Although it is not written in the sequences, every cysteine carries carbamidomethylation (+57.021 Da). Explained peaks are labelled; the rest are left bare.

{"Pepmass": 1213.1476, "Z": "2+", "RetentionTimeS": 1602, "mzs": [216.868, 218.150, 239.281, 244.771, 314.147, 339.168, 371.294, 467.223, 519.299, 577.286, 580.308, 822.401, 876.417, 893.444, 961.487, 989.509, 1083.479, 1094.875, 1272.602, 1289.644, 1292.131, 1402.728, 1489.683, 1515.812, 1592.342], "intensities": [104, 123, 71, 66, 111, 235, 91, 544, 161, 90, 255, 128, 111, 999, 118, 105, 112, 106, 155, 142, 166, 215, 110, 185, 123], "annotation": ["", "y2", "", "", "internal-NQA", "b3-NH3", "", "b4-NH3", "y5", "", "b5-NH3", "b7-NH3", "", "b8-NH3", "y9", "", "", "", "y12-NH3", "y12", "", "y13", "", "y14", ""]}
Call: QNIQLNQALIQSLENAQGLMAK [probable]
Modified residues: none
Elemental formula: C103H177N31O34S
Backbone bonds with an ion: 6 of 21
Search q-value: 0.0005
From protein: Chaperone protein ClpB (clpB, P71404)
Position in protein: 81-102
Observed mass: 2424.281 Da

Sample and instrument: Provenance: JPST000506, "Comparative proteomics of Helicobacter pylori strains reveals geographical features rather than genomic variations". Peptides were generated by digestion with trypsin.